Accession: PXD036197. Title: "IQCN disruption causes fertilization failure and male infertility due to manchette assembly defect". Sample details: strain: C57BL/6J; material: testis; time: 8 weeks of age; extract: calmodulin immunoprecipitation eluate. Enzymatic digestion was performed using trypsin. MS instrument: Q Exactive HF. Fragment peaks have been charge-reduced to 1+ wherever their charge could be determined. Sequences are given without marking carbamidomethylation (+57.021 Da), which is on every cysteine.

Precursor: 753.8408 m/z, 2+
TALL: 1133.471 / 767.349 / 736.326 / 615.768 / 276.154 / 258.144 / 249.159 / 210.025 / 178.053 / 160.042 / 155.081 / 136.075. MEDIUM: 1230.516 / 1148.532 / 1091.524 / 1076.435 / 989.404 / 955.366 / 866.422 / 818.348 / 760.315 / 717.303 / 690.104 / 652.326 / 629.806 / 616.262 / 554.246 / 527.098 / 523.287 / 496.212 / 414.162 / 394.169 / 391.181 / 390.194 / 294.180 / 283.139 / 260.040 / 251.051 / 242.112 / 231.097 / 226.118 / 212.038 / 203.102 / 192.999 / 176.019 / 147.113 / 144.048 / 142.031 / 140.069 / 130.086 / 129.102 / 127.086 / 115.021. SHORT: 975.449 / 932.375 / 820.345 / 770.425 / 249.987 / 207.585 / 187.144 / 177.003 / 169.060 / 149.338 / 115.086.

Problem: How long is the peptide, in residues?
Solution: 13 residues in total.

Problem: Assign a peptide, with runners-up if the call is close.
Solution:
* IYPGSGNTYYN[Deamidated]EK (very high)

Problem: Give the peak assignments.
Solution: 147.113 y(1); 276.154 y(2); 391.181 y(3); 554.246 y(4); 717.303 y(5); 818.348 y(6); 989.404 y(8); 1076.435 y(9); 1133.471 y(10); 1230.516 y(11); 615.768 y(11)++; 129.102 y(1)-H2O; 130.086 y(1)-NH3; 258.144 y(2)-H2O; 249.159 a(2); 242.112 PGS internal; 136.075 Imm-Y

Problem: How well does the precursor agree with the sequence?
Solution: Calculated m/z 753.8410 implies an error of -0.3 ppm.